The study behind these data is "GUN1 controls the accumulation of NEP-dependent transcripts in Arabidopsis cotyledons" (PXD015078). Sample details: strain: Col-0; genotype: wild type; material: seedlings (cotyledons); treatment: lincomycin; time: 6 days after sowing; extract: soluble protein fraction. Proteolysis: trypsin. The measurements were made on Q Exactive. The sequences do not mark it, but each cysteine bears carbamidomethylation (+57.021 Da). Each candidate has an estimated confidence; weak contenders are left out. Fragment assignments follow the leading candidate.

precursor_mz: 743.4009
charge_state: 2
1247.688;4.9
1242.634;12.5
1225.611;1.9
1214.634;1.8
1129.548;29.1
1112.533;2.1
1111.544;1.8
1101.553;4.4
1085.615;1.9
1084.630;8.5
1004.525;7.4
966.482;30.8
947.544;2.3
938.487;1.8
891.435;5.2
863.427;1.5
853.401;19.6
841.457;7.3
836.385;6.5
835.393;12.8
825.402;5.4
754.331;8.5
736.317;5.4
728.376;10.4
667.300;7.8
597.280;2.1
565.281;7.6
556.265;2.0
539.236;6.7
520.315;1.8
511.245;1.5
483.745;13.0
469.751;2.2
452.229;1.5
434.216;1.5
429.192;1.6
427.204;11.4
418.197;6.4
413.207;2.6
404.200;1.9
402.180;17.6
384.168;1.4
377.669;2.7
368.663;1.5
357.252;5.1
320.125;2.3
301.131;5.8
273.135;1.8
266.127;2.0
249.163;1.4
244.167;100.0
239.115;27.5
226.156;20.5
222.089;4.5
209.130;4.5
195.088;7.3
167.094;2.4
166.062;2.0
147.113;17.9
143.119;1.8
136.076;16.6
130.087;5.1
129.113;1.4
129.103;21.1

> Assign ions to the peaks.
{"y1": 147.113, "y2": 244.167, "y3": 357.252, "y4": 520.315, "y9": 1084.630, "y10": 1247.688, "b2": 239.115, "b3": 402.180, "b4": 539.236, "b5": 667.300, "b6": 754.331, "b6++": 377.669, "b7": 853.401, "b7++": 427.204, "b8": 966.482, "b8++": 483.745, "b9": 1129.548, "b9++": 565.281, "b10": 1242.634, "y1-H2O": 129.103, "y1-NH3": 130.087, "y2-H2O": 226.156, "b3-H2O": 384.168, "b6-H2O": 736.317, "b6-H2O++": 368.663, "b7-H2O": 835.393, "b7-H2O++": 418.197, "b9-H2O": 1111.544, "b9-NH3": 1112.533, "b10-NH3": 1225.611, "a4": 511.245, "a7": 825.402, "a8": 938.487, "a9": 1101.553, "a10": 1214.634, "int(HQ)": 266.127, "int(HY-CO)": 273.135, "int(HY)": 301.131, "int(YHQ)": 429.192, "int(HQSV)": 452.229, "Imm-Y": 136.076}

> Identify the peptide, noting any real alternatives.
THYHQSVIYIPK
Est. probability: 99%

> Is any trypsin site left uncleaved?
None were missed.

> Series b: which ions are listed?
b2, b3, b4, b5, b6, b7, b8, b9 and b10.

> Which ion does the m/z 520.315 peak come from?
m/z 520.315 is assigned as y4, that is, the last 4 residues (YIPK), charge 1+.